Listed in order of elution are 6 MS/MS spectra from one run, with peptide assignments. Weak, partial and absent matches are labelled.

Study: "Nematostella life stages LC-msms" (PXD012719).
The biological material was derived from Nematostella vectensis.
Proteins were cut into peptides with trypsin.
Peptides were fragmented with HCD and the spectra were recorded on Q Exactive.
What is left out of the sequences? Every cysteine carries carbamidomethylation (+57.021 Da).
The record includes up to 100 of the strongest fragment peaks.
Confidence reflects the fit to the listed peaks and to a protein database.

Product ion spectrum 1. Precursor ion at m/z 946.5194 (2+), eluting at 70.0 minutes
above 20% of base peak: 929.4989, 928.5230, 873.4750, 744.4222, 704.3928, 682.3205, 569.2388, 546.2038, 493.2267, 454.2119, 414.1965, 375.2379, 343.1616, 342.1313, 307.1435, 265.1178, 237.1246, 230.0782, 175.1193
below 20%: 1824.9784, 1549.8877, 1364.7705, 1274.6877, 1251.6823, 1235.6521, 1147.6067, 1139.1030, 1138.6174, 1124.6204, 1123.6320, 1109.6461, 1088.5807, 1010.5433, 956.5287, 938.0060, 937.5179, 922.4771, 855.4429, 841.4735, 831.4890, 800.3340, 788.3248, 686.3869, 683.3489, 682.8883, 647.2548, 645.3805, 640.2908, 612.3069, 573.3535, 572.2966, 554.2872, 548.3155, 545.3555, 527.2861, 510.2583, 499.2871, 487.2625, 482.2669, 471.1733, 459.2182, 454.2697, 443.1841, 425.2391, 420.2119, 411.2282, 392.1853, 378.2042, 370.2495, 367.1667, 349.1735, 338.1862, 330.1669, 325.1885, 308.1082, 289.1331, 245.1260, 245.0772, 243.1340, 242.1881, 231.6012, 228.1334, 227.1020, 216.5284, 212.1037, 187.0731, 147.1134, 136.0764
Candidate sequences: {"NDIALLQLHEPVKASDK picked at isotope +1": "firm, 99%"}
Fragment assignments: y7+ 744.4222; b3+ 343.1616; b4+ 414.1965; b2+ 230.0782; y8+ 873.4750; y9+ 1010.5433; b5+ 527.2861; y4+ 420.2119; b10+ 1147.6067; y11+ 1251.6823; y3+ 349.1735; precursor-NH3++ 937.5179; y12+ 1364.7705; y15++ 831.4890; b5-NH3+ 510.2583; y10+ 1123.6320; int EPVK 454.2697; y8-H2O+ 855.4429; y5+ 548.3155; y12++ 682.8883; y1+ 147.1134; a5+ 499.2871

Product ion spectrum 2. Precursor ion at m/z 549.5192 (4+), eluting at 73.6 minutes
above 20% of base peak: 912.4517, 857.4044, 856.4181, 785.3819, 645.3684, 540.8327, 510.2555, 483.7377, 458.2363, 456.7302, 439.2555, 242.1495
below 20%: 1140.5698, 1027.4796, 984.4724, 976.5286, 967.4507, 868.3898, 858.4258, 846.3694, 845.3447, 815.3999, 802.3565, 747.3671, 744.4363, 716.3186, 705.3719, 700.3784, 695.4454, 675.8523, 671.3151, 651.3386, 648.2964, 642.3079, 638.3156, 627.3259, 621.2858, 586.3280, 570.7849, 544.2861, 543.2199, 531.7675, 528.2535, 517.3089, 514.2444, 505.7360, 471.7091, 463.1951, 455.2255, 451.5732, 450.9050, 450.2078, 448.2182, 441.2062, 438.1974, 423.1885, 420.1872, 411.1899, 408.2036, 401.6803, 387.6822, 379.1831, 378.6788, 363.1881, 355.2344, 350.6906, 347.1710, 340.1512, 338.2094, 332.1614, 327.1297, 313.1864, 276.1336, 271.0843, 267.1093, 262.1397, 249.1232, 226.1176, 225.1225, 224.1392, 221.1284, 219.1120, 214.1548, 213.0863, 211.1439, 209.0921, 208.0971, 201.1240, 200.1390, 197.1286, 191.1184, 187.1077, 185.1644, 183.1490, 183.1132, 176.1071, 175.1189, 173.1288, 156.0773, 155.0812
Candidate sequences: {"(+43.01)-MKHEFEPLLDPDNKPGER": "tentative, 55%", "anything else": "tentative, 45%"}
Fragment assignments: y8++ 456.7302; y4+ 458.2363; y8+ 912.4517; int PLLD 439.2555; y12++ 675.8523; y10++ 570.7849; y9++ 514.2444; y6++ 350.6906; y1+ 175.1189; y6+ 700.3784; y8-NH3++ 448.2182; y11++ 627.3259; b8++ 528.2535; y12+++ 450.9050; int PDNK 455.2255; int PDN 327.1297; b7++ 471.7091; y7+ 815.3999; y9+ 1027.4796; y5+ 586.3280; int HEFE 543.2199; b10++ 642.3079; y7++ 408.2036; b5+ 716.3186; b6++ 423.1885; y10+ 1140.5698; y9-NH3++ 505.7360; y4-NH3+ 441.2062; int PLLDPD 651.3386; b7-NH3++ 463.1951

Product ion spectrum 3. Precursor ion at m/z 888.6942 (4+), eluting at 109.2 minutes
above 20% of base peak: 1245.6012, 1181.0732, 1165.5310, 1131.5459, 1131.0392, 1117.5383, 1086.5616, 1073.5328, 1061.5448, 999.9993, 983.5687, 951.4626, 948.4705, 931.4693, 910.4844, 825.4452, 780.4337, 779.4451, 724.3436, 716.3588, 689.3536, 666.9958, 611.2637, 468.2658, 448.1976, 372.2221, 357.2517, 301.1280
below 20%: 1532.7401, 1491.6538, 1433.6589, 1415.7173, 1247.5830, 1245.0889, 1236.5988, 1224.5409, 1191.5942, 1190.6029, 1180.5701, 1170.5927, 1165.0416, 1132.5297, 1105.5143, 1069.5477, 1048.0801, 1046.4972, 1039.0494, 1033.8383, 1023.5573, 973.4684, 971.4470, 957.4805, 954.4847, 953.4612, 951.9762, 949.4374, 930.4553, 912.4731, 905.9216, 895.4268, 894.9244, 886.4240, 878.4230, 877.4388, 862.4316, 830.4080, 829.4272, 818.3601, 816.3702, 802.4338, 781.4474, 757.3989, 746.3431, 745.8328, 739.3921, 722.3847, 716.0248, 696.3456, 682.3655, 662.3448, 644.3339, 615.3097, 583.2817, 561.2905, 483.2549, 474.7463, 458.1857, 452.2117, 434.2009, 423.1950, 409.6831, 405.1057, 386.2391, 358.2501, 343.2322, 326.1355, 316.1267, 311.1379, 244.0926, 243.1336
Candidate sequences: {"EPPQPLSQAIEVDFPLETSEQEKQFVDVHGR picked at isotope +2": "firm, 99%"}
Fragment assignments: y17++ 999.9993; y19++ isotope 1131.5459; y19++ 1131.0392; b9+ 948.4705; y21++ isotope 1245.6012; y18++ 1073.5328; y20++ isotope 1181.0732; y18+++ isotope 716.3588; b10+ 1061.5448; y4+ 468.2658; y16++ 951.4626; y17+++ 666.9958; b9-H2O+ 930.4553; y15++ isotope 895.4268; y21++ 1245.0889; y8+ 957.4805; y14++ 830.4080; b6+ 662.3448; b4-H2O+ 434.2009; b11+ 1190.6029; y5+ 583.2817; b6-H2O+ 644.3339; b8+ 877.4388; y7+ 829.4272; y6+ 682.3655; b27-H2O++ 1532.7401; y20++ 1180.5701; b4+ 452.2117; y21-NH3++ 1236.5988; y15-NH3++ 886.4240; y18+++ 716.0248; y15++ 894.9244

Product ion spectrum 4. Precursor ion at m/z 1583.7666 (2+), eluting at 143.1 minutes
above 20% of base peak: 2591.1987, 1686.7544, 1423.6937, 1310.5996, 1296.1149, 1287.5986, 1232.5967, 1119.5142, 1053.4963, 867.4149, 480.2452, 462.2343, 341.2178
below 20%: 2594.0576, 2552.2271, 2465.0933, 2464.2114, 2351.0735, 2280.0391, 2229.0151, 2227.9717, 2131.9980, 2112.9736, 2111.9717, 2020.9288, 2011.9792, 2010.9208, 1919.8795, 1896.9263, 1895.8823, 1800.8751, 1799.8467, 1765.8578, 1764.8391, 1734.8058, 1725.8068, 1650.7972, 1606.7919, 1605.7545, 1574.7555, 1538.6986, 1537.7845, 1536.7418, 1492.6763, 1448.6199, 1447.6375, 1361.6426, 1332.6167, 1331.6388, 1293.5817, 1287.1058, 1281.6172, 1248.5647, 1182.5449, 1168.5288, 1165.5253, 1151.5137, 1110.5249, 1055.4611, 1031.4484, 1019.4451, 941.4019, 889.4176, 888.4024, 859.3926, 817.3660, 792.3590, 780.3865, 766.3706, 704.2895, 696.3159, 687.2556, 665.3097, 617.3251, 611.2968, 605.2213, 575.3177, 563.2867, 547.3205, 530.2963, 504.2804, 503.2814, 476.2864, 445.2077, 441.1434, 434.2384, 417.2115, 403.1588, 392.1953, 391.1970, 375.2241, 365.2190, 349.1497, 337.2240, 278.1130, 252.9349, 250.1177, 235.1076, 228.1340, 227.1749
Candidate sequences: {"ILNYAPGPLDTDMNNIIQEWSYNQEVK picked at isotope +1": "firm, 99%"}
Fragment assignments: y22++ 1296.1149; y7+ 867.4149; y10+ 1310.5996; int LNYA 462.2343; y11+ 1423.6937; y8+ 1053.4963; y22-NH3++ 1287.5986; y22+ 2591.1987; b3+ 341.2178; int PGPLD 480.2452; y9+ 1182.5449; y5+ 617.3251; y23++ 1331.6388; y6+ 780.3865; int NYA 349.1497; y10-NH3+ 1293.5817; y15+ 1895.8823; y17+ isotope 2112.9736; b5+ 575.3177; b4+ 504.2804; int LNY 391.1970; y13+ 1650.7972; int PGPL 365.2190; y4+ 503.2814; y14+ 1764.8391; y22-H2O++ 1287.1058; y17+ 2111.9717; b2+ 227.1749; precursor-NH3++ 1574.7555; a4+ 476.2864; b16-NH3+ 1725.8068; int EWS 403.1588; y9-NH3+ 1165.5253; a5+ 547.3205; y16+ 2010.9208; y3+ 375.2241

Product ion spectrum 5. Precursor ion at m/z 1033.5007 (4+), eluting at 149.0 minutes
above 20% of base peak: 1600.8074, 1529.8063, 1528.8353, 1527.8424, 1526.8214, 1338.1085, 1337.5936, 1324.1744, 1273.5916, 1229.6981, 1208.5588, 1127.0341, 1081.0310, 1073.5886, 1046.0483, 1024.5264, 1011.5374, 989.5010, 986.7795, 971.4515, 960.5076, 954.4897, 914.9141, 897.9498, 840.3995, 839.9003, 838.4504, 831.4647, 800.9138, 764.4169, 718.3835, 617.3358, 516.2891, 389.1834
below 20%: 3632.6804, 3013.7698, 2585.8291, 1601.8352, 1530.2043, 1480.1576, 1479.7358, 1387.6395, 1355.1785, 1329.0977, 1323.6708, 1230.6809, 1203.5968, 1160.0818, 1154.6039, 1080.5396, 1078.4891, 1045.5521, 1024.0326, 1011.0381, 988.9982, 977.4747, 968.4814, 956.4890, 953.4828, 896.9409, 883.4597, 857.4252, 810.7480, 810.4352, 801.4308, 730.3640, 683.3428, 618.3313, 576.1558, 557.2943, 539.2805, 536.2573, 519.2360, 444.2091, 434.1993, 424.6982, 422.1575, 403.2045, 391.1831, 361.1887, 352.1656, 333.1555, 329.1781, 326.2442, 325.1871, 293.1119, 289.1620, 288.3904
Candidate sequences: {"KNGEEWLVTMSDTEAHIPDVYEEVQ(+0.98)GVIEITTLNNR": "fair, 70%", "KNGEEWLVTMSDTEAHIPDVYEEVQGVIEITTLNNR picked at isotope +1": "speculative, 20%"}
Either deamidation, or the instrument picked a heavier isotope.
Fragment assignments, assuming the first: y9+ 1073.5886; y8+ 960.5076; b20++ 1127.0341; y6+ 718.3835; y11+ 1229.6981; y5+ 617.3358; y17++ 989.5010; y7+ 831.4647; b7-NH3+ 840.3995; b17++ 971.4515; b23++ 1337.5936; b21++ 1208.5588; y4+ 516.2891; b16++ 914.9141; y3+ 403.2045; b8+ 956.4890; b26++ 1480.1576; b23-NH3++ 1329.0977; int YEE 422.1575; b7+ 857.4252; y2+ 289.1620

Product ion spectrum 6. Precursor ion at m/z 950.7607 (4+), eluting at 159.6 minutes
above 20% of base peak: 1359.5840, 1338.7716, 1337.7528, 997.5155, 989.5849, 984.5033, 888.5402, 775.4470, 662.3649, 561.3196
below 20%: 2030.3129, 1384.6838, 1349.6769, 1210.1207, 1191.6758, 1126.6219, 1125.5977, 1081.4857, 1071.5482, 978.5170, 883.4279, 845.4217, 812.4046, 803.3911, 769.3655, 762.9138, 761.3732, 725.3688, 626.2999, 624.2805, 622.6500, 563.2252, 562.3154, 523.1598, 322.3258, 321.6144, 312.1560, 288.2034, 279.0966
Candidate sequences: {"VLKPPQWDILFPKSGPPTTAEDYDITLLTCLLR picked at isotope +2": "tentative, 55%", "anything else": "tentative, 45%"}
Fragment assignments: y6+ 775.4470; y5+ 662.3649; y8+ 989.5849; y4+ 561.3196; b11+ 1337.7528; y7+ 888.5402; int PPQWD 624.2805; y2+ 288.2034; int DY 279.0966